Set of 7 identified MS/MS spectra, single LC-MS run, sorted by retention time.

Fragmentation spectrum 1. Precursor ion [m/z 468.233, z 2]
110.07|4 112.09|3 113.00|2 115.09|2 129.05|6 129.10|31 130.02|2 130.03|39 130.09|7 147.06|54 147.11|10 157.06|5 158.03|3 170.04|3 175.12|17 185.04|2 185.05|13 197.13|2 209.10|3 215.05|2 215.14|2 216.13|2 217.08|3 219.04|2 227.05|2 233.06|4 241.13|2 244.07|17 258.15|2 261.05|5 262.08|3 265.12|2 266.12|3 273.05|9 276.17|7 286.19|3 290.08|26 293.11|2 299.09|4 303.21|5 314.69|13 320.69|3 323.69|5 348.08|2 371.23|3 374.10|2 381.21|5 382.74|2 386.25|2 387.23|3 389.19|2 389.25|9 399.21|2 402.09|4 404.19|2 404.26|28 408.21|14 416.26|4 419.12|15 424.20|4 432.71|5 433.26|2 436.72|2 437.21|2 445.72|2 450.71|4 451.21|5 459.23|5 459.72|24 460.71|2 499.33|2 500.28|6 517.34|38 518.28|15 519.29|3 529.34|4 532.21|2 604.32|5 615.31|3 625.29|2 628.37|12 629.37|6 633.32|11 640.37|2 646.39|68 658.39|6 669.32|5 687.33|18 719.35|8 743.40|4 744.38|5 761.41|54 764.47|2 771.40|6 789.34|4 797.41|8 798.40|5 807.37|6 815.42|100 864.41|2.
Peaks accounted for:
646.39,y5
147.06,a1
761.41,y6
517.34,y4
129.10,y1-H2O
404.26,y3
290.08,b2
459.72,precursor-NH3^2
419.12,b3
314.69,y5-H2O^2
628.37,y5-H2O
147.11,y1
130.09,y1-NH3
500.28,internal ELTR
323.69,y5^2
744.38,y6-NH3
303.21,y2
459.23,precursor-H2O^2
381.21,y6^2
743.40,y6-H2O
112.09,R-NH3 immonium
286.19,y2-NH3
387.23,y3-NH3
262.08,a2
258.15,internal TR
499.33,y4-H2O
386.25,y3-H2O
215.14,internal LT
197.13,internal LT-H2O
532.21,b4
Sequences that fit:
#1 C[+71.0371]DELTRK	strong, 90%

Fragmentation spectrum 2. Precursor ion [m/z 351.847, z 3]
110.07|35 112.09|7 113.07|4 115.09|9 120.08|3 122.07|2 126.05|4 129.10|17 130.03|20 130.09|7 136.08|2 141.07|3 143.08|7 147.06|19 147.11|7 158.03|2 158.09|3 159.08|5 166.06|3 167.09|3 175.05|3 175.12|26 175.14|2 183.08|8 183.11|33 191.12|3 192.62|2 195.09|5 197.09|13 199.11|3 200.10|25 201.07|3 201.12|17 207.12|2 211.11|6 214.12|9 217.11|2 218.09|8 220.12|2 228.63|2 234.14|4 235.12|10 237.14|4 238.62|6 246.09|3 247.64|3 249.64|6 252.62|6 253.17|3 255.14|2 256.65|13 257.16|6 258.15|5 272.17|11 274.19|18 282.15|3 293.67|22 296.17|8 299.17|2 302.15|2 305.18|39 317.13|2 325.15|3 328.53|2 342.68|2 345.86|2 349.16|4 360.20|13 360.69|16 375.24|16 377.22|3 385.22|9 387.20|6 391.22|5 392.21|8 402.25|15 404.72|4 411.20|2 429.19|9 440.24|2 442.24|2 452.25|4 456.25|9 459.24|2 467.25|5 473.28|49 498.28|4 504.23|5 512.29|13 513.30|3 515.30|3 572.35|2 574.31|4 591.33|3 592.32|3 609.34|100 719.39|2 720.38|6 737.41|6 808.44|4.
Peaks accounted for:
609.34,y5
305.18,y5^2
110.07,H immonium
183.11,internal TV-H2O
175.12,y1
200.10,internal AQ
147.06,a1
274.19,y2
201.12,internal TV
375.24,y3
360.69,y6-NH3^2
360.20,y6-H2O^2
512.29,y4
256.65,y4^2
235.12,internal PH
115.09,internal AA-CO
218.09,a2
296.17,y5-H2O^2
143.08,internal AA
112.09,R-NH3 immonium
737.41,y6
720.38,y6-NH3
257.16,y2-NH3
404.72,y7^2
808.44,y7
592.32,y5-NH3
247.64,y4-H2O^2
158.09,y1-NH3
246.09,b2
591.33,y5-H2O
440.24,y8^2
317.13,b3
207.12,internal PH-CO
719.39,y6-H2O
Sequences that fit:
#1 C[+71.0371]AAQPHTVR	strong, 90%

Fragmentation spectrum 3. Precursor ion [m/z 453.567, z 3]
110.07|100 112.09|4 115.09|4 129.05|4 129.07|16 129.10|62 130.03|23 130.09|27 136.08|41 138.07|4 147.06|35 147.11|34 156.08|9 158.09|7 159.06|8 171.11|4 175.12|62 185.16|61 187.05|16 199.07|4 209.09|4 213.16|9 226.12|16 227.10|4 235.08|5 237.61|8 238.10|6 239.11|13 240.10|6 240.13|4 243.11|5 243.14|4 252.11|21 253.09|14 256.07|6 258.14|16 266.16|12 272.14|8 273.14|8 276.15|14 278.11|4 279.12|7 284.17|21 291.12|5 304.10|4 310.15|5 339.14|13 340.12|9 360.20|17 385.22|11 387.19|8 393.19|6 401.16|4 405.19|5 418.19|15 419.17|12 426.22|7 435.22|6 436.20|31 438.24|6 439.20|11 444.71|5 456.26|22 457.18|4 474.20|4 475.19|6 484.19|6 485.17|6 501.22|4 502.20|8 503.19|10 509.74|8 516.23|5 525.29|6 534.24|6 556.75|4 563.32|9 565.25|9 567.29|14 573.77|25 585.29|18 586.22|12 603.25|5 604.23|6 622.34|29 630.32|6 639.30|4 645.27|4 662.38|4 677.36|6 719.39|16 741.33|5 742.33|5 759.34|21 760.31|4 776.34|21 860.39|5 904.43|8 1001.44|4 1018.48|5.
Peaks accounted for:
129.10,y1-H2O
185.16,a2
147.11,y1
130.09,y1-NH3
573.77,y10^2
776.34,y6
258.14,y2-H2O
276.15,y2
213.16,b2
565.25,y10-NH3^2
509.74,y8^2
904.43,y7
387.19,y3-H2O
534.24,y4
630.32,y11^2
1018.48,y8
405.19,y3
516.23,y4-H2O
243.11,internal GAN
1001.44,y8-NH3
501.22,y8-NH3^2
645.27,y5-NH3
Sequences that fit:
#1 VIGANKNQEEEK	very strong, 99%
Intensity explained: 27%

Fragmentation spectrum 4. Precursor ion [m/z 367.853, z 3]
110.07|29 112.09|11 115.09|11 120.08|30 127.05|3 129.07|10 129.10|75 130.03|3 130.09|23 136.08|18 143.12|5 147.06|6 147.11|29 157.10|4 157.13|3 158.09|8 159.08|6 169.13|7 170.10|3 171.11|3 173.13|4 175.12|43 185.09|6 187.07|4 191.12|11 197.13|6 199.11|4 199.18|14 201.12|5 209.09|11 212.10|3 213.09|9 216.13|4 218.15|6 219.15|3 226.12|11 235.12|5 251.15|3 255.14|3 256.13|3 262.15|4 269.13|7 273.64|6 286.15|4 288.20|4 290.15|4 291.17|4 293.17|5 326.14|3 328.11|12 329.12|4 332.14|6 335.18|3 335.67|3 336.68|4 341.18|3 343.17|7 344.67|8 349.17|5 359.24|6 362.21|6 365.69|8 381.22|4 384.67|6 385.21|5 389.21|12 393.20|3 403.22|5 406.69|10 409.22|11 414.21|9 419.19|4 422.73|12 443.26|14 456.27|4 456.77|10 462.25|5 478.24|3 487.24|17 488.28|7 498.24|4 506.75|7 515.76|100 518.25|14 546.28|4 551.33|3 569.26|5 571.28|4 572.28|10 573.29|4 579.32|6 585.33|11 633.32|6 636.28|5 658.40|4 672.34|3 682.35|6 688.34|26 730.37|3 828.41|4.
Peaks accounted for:
515.76,y8^2
175.12,y1
688.34,y5
487.24,y7^2
422.73,y6^2
112.09,R-NH3 immonium
129.07,b2
414.21,b4
344.67,y5^2
158.09,y1-NH3
343.17,internal GER
506.75,y8-H2O^2
332.14,y2-NH3
462.25,y3
349.17,y2
478.24,y7-H2O^2
335.67,y5-H2O^2
Sequences that fit:
#1 AGERPELC[+71.0371]R	strong, 90%

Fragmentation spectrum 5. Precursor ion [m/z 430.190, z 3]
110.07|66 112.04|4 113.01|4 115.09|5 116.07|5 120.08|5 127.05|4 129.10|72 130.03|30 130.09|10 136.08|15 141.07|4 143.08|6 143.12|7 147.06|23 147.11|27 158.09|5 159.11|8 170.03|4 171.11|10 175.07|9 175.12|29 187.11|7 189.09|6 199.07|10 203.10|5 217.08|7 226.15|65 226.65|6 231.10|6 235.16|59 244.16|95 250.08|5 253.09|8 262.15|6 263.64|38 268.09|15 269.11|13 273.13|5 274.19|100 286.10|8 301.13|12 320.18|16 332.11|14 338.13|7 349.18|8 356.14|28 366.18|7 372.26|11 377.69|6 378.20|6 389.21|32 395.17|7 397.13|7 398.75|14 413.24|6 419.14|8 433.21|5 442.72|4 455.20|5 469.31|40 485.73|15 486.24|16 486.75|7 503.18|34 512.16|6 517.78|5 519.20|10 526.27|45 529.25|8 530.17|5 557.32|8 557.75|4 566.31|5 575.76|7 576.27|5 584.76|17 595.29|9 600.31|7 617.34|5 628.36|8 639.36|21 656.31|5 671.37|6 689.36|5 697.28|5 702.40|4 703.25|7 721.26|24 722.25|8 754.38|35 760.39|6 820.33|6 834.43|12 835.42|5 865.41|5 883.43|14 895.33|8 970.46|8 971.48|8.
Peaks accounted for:
274.19,y2
110.07,H immonium
526.27,y4
263.64,y4^2
754.38,y6
389.21,y3
175.12,y1
147.06,a1
639.36,y5
320.18,y5^2
485.73,y8^2
883.43,y7
332.11,internal SED
529.25,y9^2
419.14,internal SSED
970.46,y8
366.18,internal DLH
377.69,y6^2
158.09,y1-NH3
433.21,y7-H2O^2
865.41,y7-H2O
Sequences that fit:
#1 C[+71.0371]GSSEDLHDVR	strong, 90%
Probable co-eluting peptide: VSMHYSDPKPK, 3+, precursor 430.21. Ions: y1 147.11, b2 187.11, y2 244.16, y3 372.26, b4 455.20, y4 469.31, y6 671.37, b7 820.33, y7 834.43

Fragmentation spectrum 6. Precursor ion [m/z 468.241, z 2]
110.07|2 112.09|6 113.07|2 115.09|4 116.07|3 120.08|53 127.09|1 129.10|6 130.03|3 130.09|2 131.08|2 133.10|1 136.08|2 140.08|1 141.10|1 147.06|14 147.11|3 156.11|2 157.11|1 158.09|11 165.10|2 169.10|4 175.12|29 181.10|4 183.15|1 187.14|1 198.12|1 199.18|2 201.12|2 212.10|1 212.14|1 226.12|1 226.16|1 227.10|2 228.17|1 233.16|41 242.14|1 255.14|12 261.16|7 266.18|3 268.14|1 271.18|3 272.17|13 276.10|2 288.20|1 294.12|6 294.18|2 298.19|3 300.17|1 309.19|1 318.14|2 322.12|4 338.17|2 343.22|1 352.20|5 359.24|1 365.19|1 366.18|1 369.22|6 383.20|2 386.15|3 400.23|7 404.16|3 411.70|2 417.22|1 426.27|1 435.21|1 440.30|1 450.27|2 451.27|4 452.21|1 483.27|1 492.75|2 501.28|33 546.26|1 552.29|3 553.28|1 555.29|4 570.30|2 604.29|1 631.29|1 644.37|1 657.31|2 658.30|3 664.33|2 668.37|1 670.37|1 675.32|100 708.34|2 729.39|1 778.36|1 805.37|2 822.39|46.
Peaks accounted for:
675.32,y5
120.08,F immonium
822.39,y6
233.16,a2
501.28,y4
175.12,y1
272.17,y2
255.14,y2-NH3
158.09,y1-NH3
261.16,b2
400.23,y3
112.09,R-NH3 immonium
294.12,internal FC[+71.0371]-CO
322.12,internal FC[+71.0371]
404.16,internal C[+71.0371]TQ
658.30,y5-NH3
386.15,internal C[+71.0371]TQ-H2O
411.70,y6^2
338.17,y5^2
657.31,y5-H2O
383.20,y3-NH3
276.10,internal C[+71.0371]T
805.37,y6-NH3
483.27,y4-H2O
435.21,b3
198.12,internal QP-CO
157.11,y1-H2O
226.12,internal QP
242.14,y4-H2O^2
Sequences that fit:
#1 IFC[+71.0371]TQPR	strong, 90%

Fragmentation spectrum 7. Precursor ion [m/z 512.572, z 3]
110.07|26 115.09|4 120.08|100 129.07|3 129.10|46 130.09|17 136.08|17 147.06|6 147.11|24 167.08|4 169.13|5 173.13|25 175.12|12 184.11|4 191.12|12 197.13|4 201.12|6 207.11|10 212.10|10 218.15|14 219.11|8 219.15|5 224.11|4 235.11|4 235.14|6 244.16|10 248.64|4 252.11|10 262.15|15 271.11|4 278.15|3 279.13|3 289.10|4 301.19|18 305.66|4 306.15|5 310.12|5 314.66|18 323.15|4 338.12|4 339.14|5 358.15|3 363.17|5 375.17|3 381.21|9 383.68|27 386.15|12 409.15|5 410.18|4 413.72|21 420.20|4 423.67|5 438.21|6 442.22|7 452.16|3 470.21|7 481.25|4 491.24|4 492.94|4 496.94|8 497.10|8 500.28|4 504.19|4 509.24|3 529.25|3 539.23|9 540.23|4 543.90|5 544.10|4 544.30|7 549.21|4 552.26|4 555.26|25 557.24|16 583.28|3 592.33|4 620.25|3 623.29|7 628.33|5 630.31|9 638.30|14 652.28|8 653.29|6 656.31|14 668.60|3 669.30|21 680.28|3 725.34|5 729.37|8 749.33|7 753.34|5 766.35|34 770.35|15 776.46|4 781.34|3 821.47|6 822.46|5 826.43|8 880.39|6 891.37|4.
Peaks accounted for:
120.08,F immonium
129.10,y1-H2O
766.35,y6
383.68,y6^2
110.07,H immonium
555.26,y4
147.11,y1
669.30,y5
136.08,Y immonium
130.09,y1-NH3
557.24,b5
770.35,b7
638.30,b6-H2O
218.15,y2
656.31,b6
386.15,internal PNC[+71.0371]
191.12,a2
212.10,internal NP
207.11,internal YA-CO
252.11,internal NH
381.21,y3
539.23,b5-H2O
652.28,y5-NH3
219.11,b2
442.22,a4
470.21,b4
749.33,y6-NH3
880.39,y7
201.12,y2-NH3
409.15,internal C[+71.0371]YA
310.12,internal C[+71.0371]Y-CO
339.14,internal NHS
235.11,internal YA
410.18,internal ANHS
184.11,internal NP-CO
338.12,internal C[+71.0371]Y
323.15,internal ANH
289.10,internal NC[+71.0371]
224.11,internal NH-CO
452.16,internal NC[+71.0371]Y
620.25,internal PNC[+71.0371]YA
375.17,y6-NH3^2
279.13,b5^2
529.25,a5
Sequences that fit:
#1 FANHSVNPNC[+71.0371]YAK	strong, 90%

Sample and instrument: Taxon: Homo sapiens. RIPA lysis, anti-FLAG M2 bead immunoprecipitation, FASP trypsin digestion; nanoLC (C18, 60 min gradient) on Orbitrap Exploris 480 with FAIMS (-40/-60 V), DDA HCD, label-free. Sample conditions: strain: A549; material: cell lysate immunoprecipitate; genotype: FGFR3 overexpression; extract: anti-FLAG immunoprecipitation. The digest was prepared with trypsin. Instrument: Orbitrap Exploris 480 (fragmentation by HCD).